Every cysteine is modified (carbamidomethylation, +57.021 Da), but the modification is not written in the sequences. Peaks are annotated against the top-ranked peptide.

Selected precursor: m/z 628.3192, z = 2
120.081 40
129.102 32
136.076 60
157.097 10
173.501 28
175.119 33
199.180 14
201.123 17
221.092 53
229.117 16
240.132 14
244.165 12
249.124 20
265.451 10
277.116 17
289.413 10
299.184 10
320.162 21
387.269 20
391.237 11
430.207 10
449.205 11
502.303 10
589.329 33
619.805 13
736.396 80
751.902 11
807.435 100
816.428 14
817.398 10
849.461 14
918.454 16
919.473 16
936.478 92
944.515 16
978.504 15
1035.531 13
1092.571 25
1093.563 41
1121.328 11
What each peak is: 807.435 (y7) | 936.478 (y8) | 736.396 (y6) | 136.076 (imm Y) | 221.092 (b2) | 120.081 (imm F) | 175.119 (y1) | 589.329 (y5) | 129.102 (int GV-CO) | 1092.571 (y10) | 320.162 (b3) | 387.269 (y3) | 201.123 (int VE-CO) | 918.454 (y8-H2O) | 229.117 (int VE) | 1035.531 (y9) | 619.805 (p-NH3²⁺) | 449.205 (b4) | 502.303 (y4) | 157.097 (int GV)
Plausible peptides: {"YGVEAFSDVLR": "99%"}
Formula: C57H86N14O18
Calculated mass: 1254.6245 Da
Precursor mass error: -0.5 ppm
Matched intensity: 70%
Bonds covered: 9 of 10
Species: Mus musculus
Neutral mass: 1254.624 Da
Order not fixed by the main ion series: V9-L10

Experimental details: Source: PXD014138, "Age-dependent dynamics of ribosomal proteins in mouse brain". The sample derives from Mus musculus. Recorded for this sample: strain: CD-1 IGS. Protein digestion was performed with trypsin. Note that the instrument was Orbitrap Fusion.